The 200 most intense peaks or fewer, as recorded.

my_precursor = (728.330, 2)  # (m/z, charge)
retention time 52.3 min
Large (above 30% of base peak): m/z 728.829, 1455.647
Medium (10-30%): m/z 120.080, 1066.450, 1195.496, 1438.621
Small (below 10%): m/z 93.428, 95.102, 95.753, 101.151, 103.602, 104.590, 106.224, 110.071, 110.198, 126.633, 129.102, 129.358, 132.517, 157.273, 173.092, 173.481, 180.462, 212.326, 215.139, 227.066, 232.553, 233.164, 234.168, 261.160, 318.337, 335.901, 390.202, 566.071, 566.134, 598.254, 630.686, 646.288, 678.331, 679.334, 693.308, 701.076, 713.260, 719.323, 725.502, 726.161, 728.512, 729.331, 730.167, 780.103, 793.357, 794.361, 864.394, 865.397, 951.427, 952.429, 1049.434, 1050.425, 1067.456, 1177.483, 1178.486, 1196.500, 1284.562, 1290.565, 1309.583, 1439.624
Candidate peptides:
  FLEDSADNRQNF 99%
PTMs: none; Elemental formula: C62H90N18O23; Theoretical neutral mass: 1454.6426 Da; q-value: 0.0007; Neutral mass: 1454.645 Da
Fragment annotation:
120.080,F immonium
233.164,a2+
234.168,a2+ isotope
261.160,b2+
390.202,b3+
598.254,y10++
678.331,y5+
679.334,y5+ isotope
719.323,prec-H2O++
793.357,y6+
794.361,y6+ isotope
864.394,y7+
865.397,y7+ isotope
951.427,y8+
952.429,y8+ isotope
1049.434,y9-NH3+
1066.450,y9+
1067.456,y9+ isotope
1177.483,y10-H2O+
1178.486,y10-H2O+ isotope
1195.496,y10+
1196.500,y10+ isotope
1290.565,b11+
1455.647,prec+

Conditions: The sample was prepared from Homo sapiens. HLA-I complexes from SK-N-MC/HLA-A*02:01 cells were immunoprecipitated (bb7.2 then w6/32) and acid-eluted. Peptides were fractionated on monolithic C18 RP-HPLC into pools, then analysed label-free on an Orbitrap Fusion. The sample: run type: fraction series; strain: SK-N-MC expressing HLA-A*02:01; material: cells; health: Ewing sarcoma; treatment: untreated; extract: HLA class I peptides (bb7.2 immunoprecipitation); fraction: 6. The spectra come from peptides that were not subjected to protease digestion. MS instrument: Orbitrap Fusion.